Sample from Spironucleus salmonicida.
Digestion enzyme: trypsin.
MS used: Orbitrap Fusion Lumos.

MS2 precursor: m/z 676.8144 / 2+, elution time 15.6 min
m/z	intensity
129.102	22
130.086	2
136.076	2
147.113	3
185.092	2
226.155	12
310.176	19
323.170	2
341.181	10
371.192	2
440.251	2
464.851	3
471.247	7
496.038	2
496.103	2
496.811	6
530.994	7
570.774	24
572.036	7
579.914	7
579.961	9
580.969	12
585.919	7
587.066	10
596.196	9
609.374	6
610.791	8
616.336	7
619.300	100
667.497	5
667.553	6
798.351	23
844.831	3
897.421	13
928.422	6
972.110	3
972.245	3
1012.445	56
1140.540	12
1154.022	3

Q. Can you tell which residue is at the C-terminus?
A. K, lysine.

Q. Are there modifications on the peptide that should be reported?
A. None to report.

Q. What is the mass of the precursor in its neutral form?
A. 1351.614 Da. Working: subtract the proton mass 1.00728 from the m/z, then multiply by 2.

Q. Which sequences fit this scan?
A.
1. DPKDVTEEEYK, probability 99%

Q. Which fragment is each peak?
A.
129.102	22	y1-H2O
130.086	2	y1-NH3
136.076	2	immonium Y
147.113	3	y1
185.092	2	a2
226.155	12	PK internal
310.176	19	y2
323.170	2	b3-H2O
341.181	10	b3
371.192	2	n/a
440.251	2	PKDV internal
464.851	3	n/a
471.247	7	n/a
496.038	2	n/a
496.103	2	n/a
496.811	6	n/a
530.994	7	n/a
570.774	24	y9++
572.036	7	n/a
579.914	7	n/a
579.961	9	n/a
580.969	12	n/a
585.919	7	n/a
587.066	10	n/a
596.196	9	n/a
609.374	6	n/a
610.791	8	y10-NH3++
616.336	7	n/a
619.300	100	y10++
667.497	5	n/a
667.553	6	n/a
798.351	23	y6
844.831	3	n/a
897.421	13	y7
928.422	6	n/a
972.110	3	n/a
972.245	3	n/a
1012.445	56	y8
1140.540	12	y9
1154.022	3	n/a

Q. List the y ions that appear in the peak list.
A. y1, y2, y6, y7, y8, y9 and y10.

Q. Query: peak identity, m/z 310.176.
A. At m/z 310.176: y2, corresponding to the last 2 residues (YK), charge 1+.

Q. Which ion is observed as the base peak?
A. The peak at m/z 619.300 is the ion y10++, which here means the last 10 residues (PKDVTEEEYK), charge 2+.

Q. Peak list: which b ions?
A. b3.